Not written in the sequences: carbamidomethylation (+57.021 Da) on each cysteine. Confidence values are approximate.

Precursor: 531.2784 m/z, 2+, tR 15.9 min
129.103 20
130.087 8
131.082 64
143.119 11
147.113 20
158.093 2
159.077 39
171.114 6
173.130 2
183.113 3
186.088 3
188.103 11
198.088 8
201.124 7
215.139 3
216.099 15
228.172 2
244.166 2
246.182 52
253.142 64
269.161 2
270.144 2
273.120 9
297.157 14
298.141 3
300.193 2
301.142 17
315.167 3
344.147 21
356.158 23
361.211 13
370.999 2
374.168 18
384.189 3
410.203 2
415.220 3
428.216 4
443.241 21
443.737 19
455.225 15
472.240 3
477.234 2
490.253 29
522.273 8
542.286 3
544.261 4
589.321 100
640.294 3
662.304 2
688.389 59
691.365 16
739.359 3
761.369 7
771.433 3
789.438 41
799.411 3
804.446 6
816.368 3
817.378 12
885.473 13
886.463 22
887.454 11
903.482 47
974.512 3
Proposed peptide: SANTVVEDVK
Chance of being right: 99%
Competing matches: nothing close
PTMs: none
Molecular formula: C44H76N12O18
Calculated monoisotopic mass: 1060.5401 Da
Error: +2.1 ppm
Explained intensity: 77%
Bond coverage: 9 of 9
Taxon: Homo sapiens
Neutral mass: 1060.542 Da
Residues the ladder does not order: none
Peaks accounted for:
| m/z | ion |
|---|---|
| 147.113 | y1 |
| 246.182 | y2 |
| 361.211 | y3 |
| 490.253 | y4 |
| 589.321 | y5 |
| 688.389 | y6 |
| 789.438 | y7 |
| 903.482 | y8 |
| 974.512 | y9 |
| 159.077 | b2 |
| 273.120 | b3 |
| 374.168 | b4 |
| 129.103 | y1-H2O |
| 130.087 | y1-NH3 |
| 228.172 | y2-H2O |
| 472.240 | y4-H2O |
| 771.433 | y7-H2O |
| 885.473 | y8-H2O |
| 886.463 | y8-NH3 |
| 443.241 | y8-H2O(2+) |
| 356.158 | b4-H2O |
| 455.225 | b5-H2O |
| 131.082 | a2 |
| 522.273 | parent-H2O(2+) |
| 158.093 | internal-AN-CO |
| 173.130 | internal-TV-CO |
| 183.113 | internal-TV-H2O |
| 186.088 | internal-AN |
| 188.103 | internal-NT-CO |
| 198.088 | internal-NT-H2O |
| 201.124 | internal-TV |
| 216.099 | internal-NT |
| 297.157 | internal-NTV-H2O |
| 300.193 | internal-TVV |
| 315.167 | internal-NTV |
| 344.147 | internal-VED |

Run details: The sample was obtained from Homo sapiens. Ions fragmented via HCD.